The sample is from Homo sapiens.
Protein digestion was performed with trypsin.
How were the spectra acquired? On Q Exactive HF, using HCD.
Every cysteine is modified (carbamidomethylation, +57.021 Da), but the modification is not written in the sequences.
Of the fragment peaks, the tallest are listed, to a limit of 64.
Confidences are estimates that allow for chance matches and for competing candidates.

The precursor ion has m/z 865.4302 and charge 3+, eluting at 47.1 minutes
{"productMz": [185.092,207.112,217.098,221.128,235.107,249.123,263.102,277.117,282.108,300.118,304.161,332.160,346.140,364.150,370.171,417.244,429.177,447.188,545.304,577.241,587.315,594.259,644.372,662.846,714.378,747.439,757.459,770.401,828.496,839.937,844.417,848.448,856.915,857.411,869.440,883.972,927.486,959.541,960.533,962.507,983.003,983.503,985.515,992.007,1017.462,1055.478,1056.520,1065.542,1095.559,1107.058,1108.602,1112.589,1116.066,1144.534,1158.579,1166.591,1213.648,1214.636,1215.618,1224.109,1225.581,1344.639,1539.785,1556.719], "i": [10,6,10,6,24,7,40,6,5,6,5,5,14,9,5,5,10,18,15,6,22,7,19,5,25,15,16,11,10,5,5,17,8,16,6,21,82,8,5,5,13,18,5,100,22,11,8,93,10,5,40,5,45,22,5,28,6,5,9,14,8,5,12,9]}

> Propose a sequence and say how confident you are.
- FDTTFESARPTQTHM[+15.9949]ALVQLER (98%)

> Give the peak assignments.
int(TF-CO) = 221.128 | a2 = 235.107 | int(TF) = 249.123 | b2 = 263.102 | int(FE) = 277.117 | y2 = 304.161 | b3-H2O = 346.140 | b3 = 364.150 | y3 = 417.244 | b4-H2O = 447.188 | y4 = 545.304 | b5-H2O = 594.259 | y5 = 644.372 | y6 = 757.459 | y13++ = 770.401 | y7 = 828.496 | y14-NH3++ = 839.937 | y14++ = 848.448 | y15++ = 883.972 | y16++ = 927.486 | y17-H2O++ = 983.003 | y17-NH3++ = 983.503 | y17++ = 992.007 | b9 = 1055.478 | y18++ = 1065.542 | y9-NH3 = 1095.559 | y19-H2O++ = 1107.058 | y9 = 1112.589 | y19++ = 1116.066 | y20++ = 1166.591 | y21++ = 1224.109 | y13 = 1539.785